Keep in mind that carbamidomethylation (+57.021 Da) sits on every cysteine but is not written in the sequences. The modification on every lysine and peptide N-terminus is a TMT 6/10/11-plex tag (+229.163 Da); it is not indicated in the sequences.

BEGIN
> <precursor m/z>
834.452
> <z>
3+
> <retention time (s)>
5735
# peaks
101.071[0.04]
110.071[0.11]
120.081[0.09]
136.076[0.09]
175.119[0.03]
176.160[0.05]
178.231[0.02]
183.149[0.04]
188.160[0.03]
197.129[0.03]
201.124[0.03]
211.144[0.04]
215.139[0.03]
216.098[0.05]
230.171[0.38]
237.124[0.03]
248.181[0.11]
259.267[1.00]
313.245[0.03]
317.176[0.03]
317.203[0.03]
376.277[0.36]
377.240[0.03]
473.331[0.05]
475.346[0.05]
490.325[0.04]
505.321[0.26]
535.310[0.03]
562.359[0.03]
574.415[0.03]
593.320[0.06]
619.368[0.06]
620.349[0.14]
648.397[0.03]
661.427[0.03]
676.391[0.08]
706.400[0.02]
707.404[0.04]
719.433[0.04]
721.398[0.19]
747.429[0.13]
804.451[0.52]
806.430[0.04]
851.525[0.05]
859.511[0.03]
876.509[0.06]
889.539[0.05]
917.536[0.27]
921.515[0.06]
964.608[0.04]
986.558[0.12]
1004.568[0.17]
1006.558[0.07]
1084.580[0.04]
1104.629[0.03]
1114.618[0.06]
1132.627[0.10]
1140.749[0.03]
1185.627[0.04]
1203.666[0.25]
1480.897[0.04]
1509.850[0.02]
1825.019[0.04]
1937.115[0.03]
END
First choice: FLEGAGLSQAITYSLTN[+0.9840]EK
Estimated probability: 99%
Other candidates: none in contention
Modifications: deamidation on N17
Chemical formula: C107[13C]8H183N23[15N]2O36
Calculated monoisotopic mass: 2500.3467 Da
Share of listed intensity explained: 63%
Precursor neutral mass: 2500.334 Da
Stretches of unproven order: S14-L15
Fragment ions: 804.45 (b6), 230.17 (whole tag), 376.28 (y1), 917.54 (b7), 505.32 (y2), 1203.67 (b10), 721.40 (y4), 1004.57 (b8), 620.35 (y3), 747.43 (b5), 986.56 (b8-H2O), 1132.63 (b9), 136.08 (immonium Y), 120.08 (immonium F), 676.39 (b4), 593.32 (y8^2+), 921.52 (y6), 619.37 (b3), 1114.62 (b9-H2O), 889.54 (a7), 216.10 (internal SQ), 1185.63 (y8), 719.43 (a5), 1084.58 (y7), 490.33 (b2), 101.07 (immonium Q), 215.14 (internal IT), 377.24 (b1), 1104.63 (a9), 201.12 (internal LS), 197.13 (internal IT-H2O), 648.40 (a4)

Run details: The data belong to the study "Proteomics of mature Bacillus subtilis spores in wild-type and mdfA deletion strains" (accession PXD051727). Organism of origin: Bacillus subtilis PY79. Recorded for this sample: strain: PY79; material: mature spores; extract: high pH reversed-phase peptide fraction; fraction: 5. Proteolytic enzyme: trypsin. Mass spectrometer: Orbitrap Fusion.